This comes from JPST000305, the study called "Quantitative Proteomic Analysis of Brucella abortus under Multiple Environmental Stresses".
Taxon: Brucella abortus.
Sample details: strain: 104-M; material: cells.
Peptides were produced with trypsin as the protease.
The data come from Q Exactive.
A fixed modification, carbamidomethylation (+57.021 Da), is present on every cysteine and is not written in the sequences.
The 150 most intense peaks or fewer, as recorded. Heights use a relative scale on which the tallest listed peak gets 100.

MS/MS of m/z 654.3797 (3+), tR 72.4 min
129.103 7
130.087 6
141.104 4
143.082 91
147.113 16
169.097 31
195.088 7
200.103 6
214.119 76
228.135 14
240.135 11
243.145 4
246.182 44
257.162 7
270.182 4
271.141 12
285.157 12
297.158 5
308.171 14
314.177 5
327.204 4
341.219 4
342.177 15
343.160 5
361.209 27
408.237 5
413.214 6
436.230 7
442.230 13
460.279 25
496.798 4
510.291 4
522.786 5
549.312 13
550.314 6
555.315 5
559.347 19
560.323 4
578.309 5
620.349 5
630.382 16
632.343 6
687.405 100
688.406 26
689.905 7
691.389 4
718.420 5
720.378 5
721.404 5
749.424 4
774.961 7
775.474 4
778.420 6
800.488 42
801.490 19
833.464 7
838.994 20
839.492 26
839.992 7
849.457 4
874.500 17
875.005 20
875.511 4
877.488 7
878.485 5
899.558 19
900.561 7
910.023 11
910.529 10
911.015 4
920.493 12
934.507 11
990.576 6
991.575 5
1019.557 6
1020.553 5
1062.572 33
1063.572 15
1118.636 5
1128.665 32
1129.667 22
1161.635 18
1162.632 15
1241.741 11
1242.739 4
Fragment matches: 147.113 y1+ +K; 246.182 y2+ +V; 361.209 y3+ +D; 460.279 y4+ +V; 559.347 y5+ +V; 630.382 y6+ +A; 687.405 y7+ +G; 800.488 y8+ +I; 899.558 y9+ +V; 1128.665 y11+ +TQ; 1241.741 y12+ +I; 689.905 y13++ +H; 718.420 y14++ +G; 774.961 y15++ +I; 838.994 y17++ +GA; 874.500 y18++ +A; 910.023 y19++ +A; 143.082 b2+ +AA; 214.119 b3+ +A; 285.157 b4+ +A; 342.177 b5+ +G; 413.214 b6+ +A; 720.378 b9+ +IGH; 833.464 b10+ +I; 934.507 b11+ +T; 1062.572 b12+ +Q; 1161.635 b13+ +V; 129.103 y1-H2O+; 130.087 y1-NH3+; 408.237 b10-H2O++; 522.786 b12-H2O++; 257.162 a4+; 195.088 GH internal; 200.103 AAG internal; 228.135 QV internal; 270.182 VIG internal; 271.141 AAAG internal; 308.171 IGH internal; 327.204 GAVV internal; 341.219 QVI internal; 688.406 y7+ M+1; 801.490 y8+ M+1; 839.492 y17++ M+1; 839.992 y17++ M+2; 875.005 y18++ M+1; 875.511 y18++ M+2; 900.561 y9+ M+1; 910.529 y19++ M+1; 1063.572 b12+ M+1; 1129.667 y11+ M+1; 1162.632 b13+ M+1; 1242.739 y12+ M+1
Possible sequences:
#1 AAAAGAIGHITQVIGAVVDVK [firm, 99%]
Precursor mass error: +3.4 ppm; Bonds covered: 19 of 20; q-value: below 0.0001; Protein match: ATP synthase subunit beta (atpD, Q57B88); Residues the ladder does not order: none